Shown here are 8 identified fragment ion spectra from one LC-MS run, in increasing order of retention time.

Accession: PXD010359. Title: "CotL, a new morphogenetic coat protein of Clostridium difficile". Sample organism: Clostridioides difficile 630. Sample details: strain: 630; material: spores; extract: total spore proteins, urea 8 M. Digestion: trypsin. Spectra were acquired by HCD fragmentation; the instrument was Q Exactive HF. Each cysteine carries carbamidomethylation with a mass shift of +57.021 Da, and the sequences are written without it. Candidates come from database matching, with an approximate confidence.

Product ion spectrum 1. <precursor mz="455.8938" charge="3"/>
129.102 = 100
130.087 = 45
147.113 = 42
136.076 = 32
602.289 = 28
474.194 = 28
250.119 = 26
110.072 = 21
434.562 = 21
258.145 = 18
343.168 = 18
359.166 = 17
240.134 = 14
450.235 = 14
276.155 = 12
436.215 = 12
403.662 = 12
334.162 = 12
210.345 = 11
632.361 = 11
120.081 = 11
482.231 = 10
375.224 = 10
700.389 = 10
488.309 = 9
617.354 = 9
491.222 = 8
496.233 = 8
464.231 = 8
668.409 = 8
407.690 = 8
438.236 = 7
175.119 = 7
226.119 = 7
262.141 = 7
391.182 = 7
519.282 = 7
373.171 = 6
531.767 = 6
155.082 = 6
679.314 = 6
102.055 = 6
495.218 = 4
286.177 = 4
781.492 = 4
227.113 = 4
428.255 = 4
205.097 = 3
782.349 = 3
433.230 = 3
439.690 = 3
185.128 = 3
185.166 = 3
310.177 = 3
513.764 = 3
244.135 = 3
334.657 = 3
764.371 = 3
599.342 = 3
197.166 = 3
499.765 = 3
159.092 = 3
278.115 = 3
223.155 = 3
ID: SRDDKM[Oxidation]ELVEK, probability 99%
Precursor error: -0.7 ppm
Intensity explained: 52%
Order taken from the database: S1-D3
Ions assigned:
129.102 = 100 "y1-H2O"
130.087 = 45 "y1-NH3"
147.113 = 42 "y1"
136.076 = 32 "unassigned"
602.289 = 28 "b5"
474.194 = 28 "b4"
250.119 = 26 "unassigned"
110.072 = 21 "unassigned"
434.562 = 21 "prec-CH4SO+++"
258.145 = 18 "y2-H2O"
343.168 = 18 "unassigned"
359.166 = 17 "b3"
240.134 = 14 "unassigned"
450.235 = 14 "unassigned"
276.155 = 12 "y2"
436.215 = 12 "unassigned"
403.662 = 12 "unassigned"
334.162 = 12 "unassigned"
210.345 = 11 "unassigned"
632.361 = 11 "unassigned"
120.081 = 11 "unassigned"
482.231 = 10 "unassigned"
375.224 = 10 "y3"
700.389 = 10 "y6-CH4SO"
488.309 = 9 "y4"
617.354 = 9 "y5"
491.222 = 8 "unassigned"
496.233 = 8 "b8++"
464.231 = 8 "unassigned"
668.409 = 8 "unassigned"
407.690 = 8 "unassigned"
438.236 = 7 "y7-NH3++"
175.119 = 7 "unassigned"
226.119 = 7 "unassigned"
262.141 = 7 "unassigned"
391.182 = 7 "unassigned"
519.282 = 7 "unassigned"
373.171 = 6 "unassigned"
531.767 = 6 "unassigned"
155.082 = 6 "unassigned"
679.314 = 6 "unassigned"
102.055 = 6 "imm(E)"
495.218 = 4 "unassigned"
286.177 = 4 "unassigned"
781.492 = 4 "unassigned"
227.113 = 4 "b2-NH3"
428.255 = 4 "unassigned"
205.097 = 3 "unassigned"
782.349 = 3 "unassigned"
433.230 = 3 "unassigned"
439.690 = 3 "b7++"
185.128 = 3 "unassigned"
185.166 = 3 "unassigned"
310.177 = 3 "unassigned"
513.764 = 3 "unassigned"
244.135 = 3 "unassigned"
334.657 = 3 "unassigned"
764.371 = 3 "y6"
599.342 = 3 "y5-H2O"
197.166 = 3 "unassigned"
499.765 = 3 "unassigned"
159.092 = 3 "unassigned"
278.115 = 3 "unassigned"
223.155 = 3 "unassigned"

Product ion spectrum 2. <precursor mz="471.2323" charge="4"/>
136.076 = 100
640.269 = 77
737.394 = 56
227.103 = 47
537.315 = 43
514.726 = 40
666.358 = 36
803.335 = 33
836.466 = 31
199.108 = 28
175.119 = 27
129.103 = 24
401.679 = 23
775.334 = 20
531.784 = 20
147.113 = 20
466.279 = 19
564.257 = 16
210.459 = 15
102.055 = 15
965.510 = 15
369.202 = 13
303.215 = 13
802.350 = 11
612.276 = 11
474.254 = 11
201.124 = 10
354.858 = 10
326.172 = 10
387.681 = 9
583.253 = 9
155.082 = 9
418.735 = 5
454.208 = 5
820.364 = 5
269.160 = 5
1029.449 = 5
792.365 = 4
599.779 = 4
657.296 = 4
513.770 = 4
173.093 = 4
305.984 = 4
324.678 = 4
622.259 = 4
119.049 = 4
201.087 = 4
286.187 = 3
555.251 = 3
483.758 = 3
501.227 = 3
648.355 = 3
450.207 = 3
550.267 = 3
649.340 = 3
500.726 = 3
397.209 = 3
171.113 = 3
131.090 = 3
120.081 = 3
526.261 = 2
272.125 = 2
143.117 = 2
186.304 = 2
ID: QADREGYPEVAEAYKR, probability 99%
Precursor error: -0.8 ppm
Intensity explained: 82%
Order taken from the database: Q1-G6
Ions assigned:
136.076 = 100 "imm(Y)"
640.269 = 77 "b6-NH3"
737.394 = 56 "y6"
227.103 = 47 "internal-PE"
537.315 = 43 "y4"
514.726 = 40 "b9-H2O++"
666.358 = 36 "y5"
803.335 = 33 "b7-NH3"
836.466 = 31 "y7"
199.108 = 28 "internal-PE-CO"
175.119 = 27 "y1"
129.103 = 24 "unassigned"
401.679 = 23 "b7-H2O++"
775.334 = 20 "unassigned"
531.784 = 20 "y9++"
147.113 = 20 "unassigned"
466.279 = 19 "y3"
564.257 = 16 "b10-H2O++"
210.459 = 15 "unassigned"
102.055 = 15 "imm(E)"
965.510 = 15 "y8"
369.202 = 13 "y6++"
303.215 = 13 "y2"
802.350 = 11 "b7-H2O"
612.276 = 11 "unassigned"
474.254 = 11 "y8-H2O++"
201.124 = 10 "unassigned"
354.858 = 10 "y9+++"
326.172 = 10 "internal-PEV"
387.681 = 9 "unassigned"
583.253 = 9 "b5-NH3"
155.082 = 9 "unassigned"
418.735 = 5 "y7++"
454.208 = 5 "b4-NH3"
820.364 = 5 "b7"
269.160 = 5 "y4++"
1029.449 = 5 "unassigned"
792.365 = 4 "a7"
599.779 = 4 "b11-H2O++"
657.296 = 4 "b6"
513.770 = 4 "unassigned"
173.093 = 4 "internal-AE-CO"
305.984 = 4 "unassigned"
324.678 = 4 "y5-H2O++"
622.259 = 4 "unassigned"
119.049 = 4 "unassigned"
201.087 = 4 "internal-AE"
286.187 = 3 "y2-NH3"
555.251 = 3 "unassigned"
483.758 = 3 "unassigned"
501.227 = 3 "unassigned"
648.355 = 3 "unassigned"
450.207 = 3 "b8-H2O++"
550.267 = 3 "unassigned"
649.340 = 3 "unassigned"
500.726 = 3 "unassigned"
397.209 = 3 "internal-PEVA"
171.113 = 3 "internal-VA"
131.090 = 3 "unassigned"
120.081 = 3 "unassigned"
526.261 = 2 "unassigned"
272.125 = 2 "internal-AEA"
143.117 = 2 "internal-VA-CO"
186.304 = 2 "unassigned"

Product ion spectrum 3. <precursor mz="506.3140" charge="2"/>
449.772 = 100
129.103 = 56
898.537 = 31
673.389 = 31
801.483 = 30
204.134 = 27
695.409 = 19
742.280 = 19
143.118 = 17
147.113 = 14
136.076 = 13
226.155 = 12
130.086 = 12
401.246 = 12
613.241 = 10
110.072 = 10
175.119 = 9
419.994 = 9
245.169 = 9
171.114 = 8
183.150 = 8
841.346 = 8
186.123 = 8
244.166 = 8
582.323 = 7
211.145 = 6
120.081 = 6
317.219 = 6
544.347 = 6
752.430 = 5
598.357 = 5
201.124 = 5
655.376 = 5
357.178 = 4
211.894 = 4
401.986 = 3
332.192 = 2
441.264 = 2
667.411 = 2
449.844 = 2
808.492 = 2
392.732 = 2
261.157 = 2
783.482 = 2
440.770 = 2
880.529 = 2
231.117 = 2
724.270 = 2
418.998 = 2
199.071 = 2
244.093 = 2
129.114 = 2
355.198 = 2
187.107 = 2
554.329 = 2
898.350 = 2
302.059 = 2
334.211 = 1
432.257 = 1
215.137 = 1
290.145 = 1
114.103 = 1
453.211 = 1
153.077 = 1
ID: IPKENLLGK, probability 99%
Precursor error: +1.0 ppm
Intensity explained: 74%
Order taken from the database: none
Ions assigned:
449.772 = 100 "y8++"
129.103 = 56 "y1-H2O"
898.537 = 31 "y8"
673.389 = 31 "y6"
801.483 = 30 "y7"
204.134 = 27 "y2"
695.409 = 19 "b6"
742.280 = 19 "unassigned"
143.118 = 17 "internal-LG-CO"
147.113 = 14 "y1"
136.076 = 13 "unassigned"
226.155 = 12 "internal-PK"
130.086 = 12 "y1-NH3"
401.246 = 12 "y7++"
613.241 = 10 "unassigned"
110.072 = 10 "unassigned"
175.119 = 9 "unassigned"
419.994 = 9 "unassigned"
245.169 = 9 "unassigned"
171.114 = 8 "internal-LG"
183.150 = 8 "a2"
841.346 = 8 "unassigned"
186.123 = 8 "y2-H2O"
244.166 = 8 "unassigned"
582.323 = 7 "b5"
211.145 = 6 "b2"
120.081 = 6 "unassigned"
317.219 = 6 "y3"
544.347 = 6 "y5"
752.430 = 5 "unassigned"
598.357 = 5 "unassigned"
201.124 = 5 "unassigned"
655.376 = 5 "y6-H2O"
357.178 = 4 "internal-ENL"
211.894 = 4 "unassigned"
401.986 = 3 "unassigned"
332.192 = 2 "unassigned"
441.264 = 2 "unassigned"
667.411 = 2 "a6"
449.844 = 2 "unassigned"
808.492 = 2 "b7"
392.732 = 2 "y7-NH3++"
261.157 = 2 "unassigned"
783.482 = 2 "unassigned"
440.770 = 2 "y8-H2O++"
880.529 = 2 "y8-H2O"
231.117 = 2 "unassigned"
724.270 = 2 "unassigned"
418.998 = 2 "unassigned"
199.071 = 2 "unassigned"
244.093 = 2 "internal-EN"
129.114 = 2 "unassigned"
355.198 = 2 "internal-PKE"
187.107 = 2 "y2-NH3"
554.329 = 2 "a5"
898.350 = 2 "unassigned"
302.059 = 2 "unassigned"
334.211 = 1 "unassigned"
432.257 = 1 "unassigned"
215.137 = 1 "unassigned"
290.145 = 1 "unassigned"
114.103 = 1 "unassigned"
453.211 = 1 "unassigned"
153.077 = 1 "unassigned"

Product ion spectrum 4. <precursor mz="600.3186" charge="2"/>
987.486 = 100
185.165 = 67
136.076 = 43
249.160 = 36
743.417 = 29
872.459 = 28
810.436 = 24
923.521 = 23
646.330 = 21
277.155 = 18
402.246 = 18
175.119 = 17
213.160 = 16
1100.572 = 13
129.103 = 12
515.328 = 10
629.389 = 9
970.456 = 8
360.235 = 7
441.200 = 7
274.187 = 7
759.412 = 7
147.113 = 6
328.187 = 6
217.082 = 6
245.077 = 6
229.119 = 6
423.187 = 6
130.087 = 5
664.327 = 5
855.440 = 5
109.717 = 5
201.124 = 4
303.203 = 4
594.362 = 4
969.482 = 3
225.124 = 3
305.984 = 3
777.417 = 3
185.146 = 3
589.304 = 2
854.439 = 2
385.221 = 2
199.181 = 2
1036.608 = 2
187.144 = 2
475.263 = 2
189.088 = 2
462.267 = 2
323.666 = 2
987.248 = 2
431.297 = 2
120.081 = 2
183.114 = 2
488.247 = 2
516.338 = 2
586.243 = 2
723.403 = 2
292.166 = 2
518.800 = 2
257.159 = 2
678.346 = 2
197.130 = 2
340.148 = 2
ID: VLDENNIQVR, probability 90%
Precursor error: -6.6 ppm
Intensity explained: 54%
Order taken from the database: none
Ions assigned:
987.486 = 100 "y8"
185.165 = 67 "a2"
136.076 = 43 "unassigned"
249.160 = 36 "unassigned"
743.417 = 29 "y6"
872.459 = 28 "y7"
810.436 = 24 "unassigned"
923.521 = 23 "unassigned"
646.330 = 21 "unassigned"
277.155 = 18 "unassigned"
402.246 = 18 "y3"
175.119 = 17 "y1"
213.160 = 16 "b2"
1100.572 = 13 "y9"
129.103 = 12 "unassigned"
515.328 = 10 "y4"
629.389 = 9 "unassigned"
970.456 = 8 "y8-NH3"
360.235 = 7 "unassigned"
441.200 = 7 "unassigned"
274.187 = 7 "y2"
759.412 = 7 "unassigned"
147.113 = 6 "unassigned"
328.187 = 6 "b3"
217.082 = 6 "internal-DE-CO"
245.077 = 6 "internal-DE"
229.119 = 6 "internal-LD"
423.187 = 6 "unassigned"
130.087 = 5 "unassigned"
664.327 = 5 "unassigned"
855.440 = 5 "y7-NH3"
109.717 = 5 "unassigned"
201.124 = 4 "internal-LD-CO"
303.203 = 4 "unassigned"
594.362 = 4 "unassigned"
969.482 = 3 "y8-H2O"
225.124 = 3 "unassigned"
305.984 = 3 "unassigned"
777.417 = 3 "unassigned"
185.146 = 3 "unassigned"
589.304 = 2 "unassigned"
854.439 = 2 "unassigned"
385.221 = 2 "y3-NH3"
199.181 = 2 "unassigned"
1036.608 = 2 "unassigned"
187.144 = 2 "unassigned"
475.263 = 2 "unassigned"
189.088 = 2 "unassigned"
462.267 = 2 "unassigned"
323.666 = 2 "unassigned"
987.248 = 2 "unassigned"
431.297 = 2 "unassigned"
120.081 = 2 "unassigned"
183.114 = 2 "unassigned"
488.247 = 2 "unassigned"
516.338 = 2 "unassigned"
586.243 = 2 "unassigned"
723.403 = 2 "unassigned"
292.166 = 2 "unassigned"
518.800 = 2 "unassigned"
257.159 = 2 "y2-NH3"
678.346 = 2 "unassigned"
197.130 = 2 "unassigned"
340.148 = 2 "unassigned"
Likely co-fragmented peptide: YLISEYKGVK [z=2] - y1 147.113, b2 277.155, y3 303.203, y4 431.297, y5 594.362, y6 723.403, y7 810.436, y8 923.521, y9 1036.608

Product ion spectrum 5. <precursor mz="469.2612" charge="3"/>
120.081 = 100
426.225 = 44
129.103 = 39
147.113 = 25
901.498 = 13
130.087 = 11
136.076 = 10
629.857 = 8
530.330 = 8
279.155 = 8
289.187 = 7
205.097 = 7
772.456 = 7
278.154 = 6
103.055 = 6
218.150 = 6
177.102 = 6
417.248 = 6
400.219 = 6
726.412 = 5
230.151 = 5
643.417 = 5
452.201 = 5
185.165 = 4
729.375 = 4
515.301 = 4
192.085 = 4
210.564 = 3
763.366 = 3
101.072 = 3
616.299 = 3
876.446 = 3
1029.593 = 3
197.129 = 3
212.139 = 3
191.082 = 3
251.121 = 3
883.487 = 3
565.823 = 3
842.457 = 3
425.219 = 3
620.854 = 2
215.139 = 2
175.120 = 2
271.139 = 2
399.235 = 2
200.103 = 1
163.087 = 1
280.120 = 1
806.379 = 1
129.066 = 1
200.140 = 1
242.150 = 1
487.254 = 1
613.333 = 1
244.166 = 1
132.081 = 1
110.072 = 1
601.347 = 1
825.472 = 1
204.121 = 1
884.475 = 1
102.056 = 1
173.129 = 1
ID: FGATKEEIIQAAK, probability 99%
Precursor error: +0.3 ppm
Intensity explained: 69%
Order taken from the database: none
Ions assigned:
120.081 = 100 "imm(F)"
426.225 = 44 "unassigned"
129.103 = 39 "y1-H2O"
147.113 = 25 "y1"
901.498 = 13 "y8"
130.087 = 11 "y1-NH3"
136.076 = 10 "unassigned"
629.857 = 8 "y12++"
530.330 = 8 "y5"
279.155 = 8 "unassigned"
289.187 = 7 "y3"
205.097 = 7 "b2"
772.456 = 7 "y7"
278.154 = 6 "unassigned"
103.055 = 6 "unassigned"
218.150 = 6 "y2"
177.102 = 6 "a2"
417.248 = 6 "y4"
400.219 = 6 "y4-NH3"
726.412 = 5 "unassigned"
230.151 = 5 "internal-TK"
643.417 = 5 "y6"
452.201 = 5 "unassigned"
185.165 = 4 "unassigned"
729.375 = 4 "unassigned"
515.301 = 4 "y9++"
192.085 = 4 "unassigned"
210.564 = 3 "unassigned"
763.366 = 3 "b7"
101.072 = 3 "imm(Q)"
616.299 = 3 "unassigned"
876.446 = 3 "b8"
1029.593 = 3 "y9"
197.129 = 3 "unassigned"
212.139 = 3 "internal-TK-H2O"
191.082 = 3 "unassigned"
251.121 = 3 "unassigned"
883.487 = 3 "y8-H2O"
565.823 = 3 "y10++"
842.457 = 3 "unassigned"
425.219 = 3 "unassigned"
620.854 = 2 "y12-H2O++"
215.139 = 2 "unassigned"
175.120 = 2 "unassigned"
271.139 = 2 "internal-QAA"
399.235 = 2 "y4-H2O"
200.103 = 1 "internal-QA"
163.087 = 1 "unassigned"
280.120 = 1 "unassigned"
806.379 = 1 "unassigned"
129.066 = 1 "internal-GA"
200.140 = 1 "y2-H2O"
242.150 = 1 "internal-IQ"
487.254 = 1 "unassigned"
613.333 = 1 "unassigned"
244.166 = 1 "unassigned"
132.081 = 1 "unassigned"
110.072 = 1 "unassigned"
601.347 = 1 "y11++"
825.472 = 1 "unassigned"
204.121 = 1 "unassigned"
884.475 = 1 "y8-NH3"
102.056 = 1 "imm(E)"
173.129 = 1 "unassigned"

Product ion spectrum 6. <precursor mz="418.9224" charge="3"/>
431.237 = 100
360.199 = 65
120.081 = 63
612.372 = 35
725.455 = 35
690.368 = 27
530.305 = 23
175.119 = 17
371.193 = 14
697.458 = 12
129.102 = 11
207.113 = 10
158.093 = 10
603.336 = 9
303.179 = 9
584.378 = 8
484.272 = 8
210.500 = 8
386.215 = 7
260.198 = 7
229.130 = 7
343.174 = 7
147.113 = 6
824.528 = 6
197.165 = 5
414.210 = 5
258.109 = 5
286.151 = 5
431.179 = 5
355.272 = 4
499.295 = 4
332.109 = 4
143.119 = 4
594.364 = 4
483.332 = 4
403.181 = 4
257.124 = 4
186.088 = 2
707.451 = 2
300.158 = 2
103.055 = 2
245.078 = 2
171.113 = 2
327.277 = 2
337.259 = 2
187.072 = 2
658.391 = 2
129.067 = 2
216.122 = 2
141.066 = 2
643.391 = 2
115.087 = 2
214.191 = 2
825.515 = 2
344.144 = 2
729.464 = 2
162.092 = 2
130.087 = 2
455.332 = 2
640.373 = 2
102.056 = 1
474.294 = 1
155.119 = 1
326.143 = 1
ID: KIIAGELVAGGAR, probability 99%
Precursor error: -0.2 ppm
Intensity explained: 67%
Order taken from the database: K1-I3, A4-G5, G11-A12
Ions assigned:
431.237 = 100 "y5"
360.199 = 65 "y4"
120.081 = 63 "unassigned"
612.372 = 35 "b6"
725.455 = 35 "b7"
690.368 = 27 "unassigned"
530.305 = 23 "y6"
175.119 = 17 "y1"
371.193 = 14 "internal-IAGE"
697.458 = 12 "a7"
129.102 = 11 "unassigned"
207.113 = 10 "unassigned"
158.093 = 10 "y1-NH3"
603.336 = 9 "unassigned"
303.179 = 9 "y3"
584.378 = 8 "a6"
484.272 = 8 "unassigned"
210.500 = 8 "unassigned"
386.215 = 7 "unassigned"
260.198 = 7 "unassigned"
229.130 = 7 "y2-NH3"
343.174 = 7 "y4-NH3"
147.113 = 6 "unassigned"
824.528 = 6 "b8"
197.165 = 5 "unassigned"
414.210 = 5 "y5-NH3"
258.109 = 5 "internal-AGE"
286.151 = 5 "y3-NH3"
431.179 = 5 "unassigned"
355.272 = 4 "b3"
499.295 = 4 "unassigned"
332.109 = 4 "unassigned"
143.119 = 4 "internal-VA-CO"
594.364 = 4 "b6-H2O"
483.332 = 4 "b5"
403.181 = 4 "unassigned"
257.124 = 4 "internal-AGGA"
186.088 = 2 "internal-AGG"
707.451 = 2 "b7-H2O"
300.158 = 2 "internal-GEL"
103.055 = 2 "unassigned"
245.078 = 2 "unassigned"
171.113 = 2 "internal-VA"
327.277 = 2 "a3"
337.259 = 2 "b3-H2O"
187.072 = 2 "internal-GE"
658.391 = 2 "unassigned"
129.067 = 2 "internal-AG"
216.122 = 2 "y5++"
141.066 = 2 "unassigned"
643.391 = 2 "y7"
115.087 = 2 "unassigned"
214.191 = 2 "a2"
825.515 = 2 "unassigned"
344.144 = 2 "unassigned"
729.464 = 2 "unassigned"
162.092 = 2 "unassigned"
130.087 = 2 "unassigned"
455.332 = 2 "a5"
640.373 = 2 "unassigned"
102.056 = 1 "imm(E)"
474.294 = 1 "unassigned"
155.119 = 1 "unassigned"
326.143 = 1 "unassigned"

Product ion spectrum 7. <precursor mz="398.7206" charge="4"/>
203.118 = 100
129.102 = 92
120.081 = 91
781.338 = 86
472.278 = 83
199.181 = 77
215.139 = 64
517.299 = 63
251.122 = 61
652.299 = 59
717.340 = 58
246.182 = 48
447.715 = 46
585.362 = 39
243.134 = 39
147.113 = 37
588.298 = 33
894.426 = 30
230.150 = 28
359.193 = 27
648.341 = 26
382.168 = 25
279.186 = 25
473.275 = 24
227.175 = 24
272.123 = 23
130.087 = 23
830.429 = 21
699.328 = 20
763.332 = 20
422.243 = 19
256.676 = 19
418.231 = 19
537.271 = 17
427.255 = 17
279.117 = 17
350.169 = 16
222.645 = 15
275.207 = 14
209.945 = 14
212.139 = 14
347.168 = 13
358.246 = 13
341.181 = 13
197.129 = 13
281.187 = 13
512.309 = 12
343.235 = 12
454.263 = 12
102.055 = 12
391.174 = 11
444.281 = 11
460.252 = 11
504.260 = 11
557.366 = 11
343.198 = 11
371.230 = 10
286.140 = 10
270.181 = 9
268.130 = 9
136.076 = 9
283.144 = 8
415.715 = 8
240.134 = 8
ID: TKELIILEDDM[Oxidation]KK, probability 99%
Precursor error: -0.4 ppm
Intensity explained: 50%
Order taken from the database: T1-K2
Ions assigned:
203.118 = 100 "unassigned"
129.102 = 92 "y1-H2O"
120.081 = 91 "unassigned"
781.338 = 86 "y6"
472.278 = 83 "b4"
199.181 = 77 "unassigned"
215.139 = 64 "unassigned"
517.299 = 63 "unassigned"
251.122 = 61 "unassigned"
652.299 = 59 "y5"
717.340 = 58 "y6-CH4SO"
246.182 = 48 "unassigned"
447.715 = 46 "y7++"
585.362 = 39 "b5"
243.134 = 39 "unassigned"
147.113 = 37 "y1"
588.298 = 33 "y5-CH4SO"
894.426 = 30 "y7"
230.150 = 28 "b2"
359.193 = 27 "b3"
648.341 = 26 "unassigned"
382.168 = 25 "y6-H2O++"
279.186 = 25 "unassigned"
473.275 = 24 "y4-CH4SO"
227.175 = 24 "unassigned"
272.123 = 23 "unassigned"
130.087 = 23 "y1-NH3"
830.429 = 21 "y7-CH4SO"
699.328 = 20 "unassigned"
763.332 = 20 "y6-H2O"
422.243 = 19 "y3"
256.676 = 19 "unassigned"
418.231 = 19 "unassigned"
537.271 = 17 "y4"
427.255 = 17 "unassigned"
279.117 = 17 "unassigned"
350.169 = 16 "unassigned"
222.645 = 15 "unassigned"
275.207 = 14 "y2"
209.945 = 14 "unassigned"
212.139 = 14 "b2-H2O"
347.168 = 13 "unassigned"
358.246 = 13 "y3-CH4SO"
341.181 = 13 "b3-H2O"
197.129 = 13 "unassigned"
281.187 = 13 "unassigned"
512.309 = 12 "unassigned"
343.235 = 12 "unassigned"
454.263 = 12 "b4-H2O"
102.055 = 12 "imm(E)"
391.174 = 11 "y6++"
444.281 = 11 "a4"
460.252 = 11 "unassigned"
504.260 = 11 "y8++"
557.366 = 11 "a5"
343.198 = 11 "unassigned"
371.230 = 10 "internal-KEL"
286.140 = 10 "unassigned"
270.181 = 9 "unassigned"
268.130 = 9 "unassigned"
136.076 = 9 "unassigned"
283.144 = 8 "unassigned"
415.715 = 8 "y7-CH4SO++"
240.134 = 8 "unassigned"

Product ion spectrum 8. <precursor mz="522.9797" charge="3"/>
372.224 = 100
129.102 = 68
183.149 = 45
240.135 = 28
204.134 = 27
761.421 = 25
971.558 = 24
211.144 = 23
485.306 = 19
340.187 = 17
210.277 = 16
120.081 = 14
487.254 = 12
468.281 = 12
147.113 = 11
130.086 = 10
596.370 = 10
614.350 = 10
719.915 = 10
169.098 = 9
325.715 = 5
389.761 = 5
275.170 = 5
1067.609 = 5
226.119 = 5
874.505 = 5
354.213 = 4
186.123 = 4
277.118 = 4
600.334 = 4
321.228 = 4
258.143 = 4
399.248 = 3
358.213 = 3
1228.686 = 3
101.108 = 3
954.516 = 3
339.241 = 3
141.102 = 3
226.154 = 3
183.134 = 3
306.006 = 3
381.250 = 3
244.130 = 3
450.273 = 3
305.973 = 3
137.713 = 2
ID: KPIEKPIFEIPAGK, probability 99%
Precursor error: -0.5 ppm
Intensity explained: 87%
Order taken from the database: none
Ions assigned:
372.224 = 100 "y4"
129.102 = 68 "y1-H2O"
183.149 = 45 "internal-PI-CO"
240.135 = 28 "unassigned"
204.134 = 27 "y2"
761.421 = 25 "y7"
971.558 = 24 "y9"
211.144 = 23 "internal-PI"
485.306 = 19 "y5"
340.187 = 17 "internal-PIE"
210.277 = 16 "unassigned"
120.081 = 14 "imm(F)"
487.254 = 12 "internal-PIFE"
468.281 = 12 "b4"
147.113 = 11 "y1"
130.086 = 10 "y1-NH3"
596.370 = 10 "b5"
614.350 = 10 "y6"
719.915 = 10 "y13++"
169.098 = 9 "internal-PA"
325.715 = 5 "unassigned"
389.761 = 5 "unassigned"
275.170 = 5 "y3"
1067.609 = 5 "unassigned"
226.119 = 5 "internal-PAG"
874.505 = 5 "y8"
354.213 = 4 "y4-H2O"
186.123 = 4 "y2-H2O"
277.118 = 4 "internal-FE"
600.334 = 4 "internal-PIFEI"
321.228 = 4 "b3-H2O"
258.143 = 4 "y3-NH3"
399.248 = 3 "unassigned"
358.213 = 3 "internal-PIF"
1228.686 = 3 "y11"
101.108 = 3 "a1"
954.516 = 3 "y9-NH3"
339.241 = 3 "b3"
141.102 = 3 "internal-PA-CO"
226.154 = 3 "b2"
183.134 = 3 "unassigned"
306.006 = 3 "unassigned"
381.250 = 3 "unassigned"
244.130 = 3 "unassigned"
450.273 = 3 "b4-H2O"
305.973 = 3 "unassigned"
137.713 = 2 "unassigned"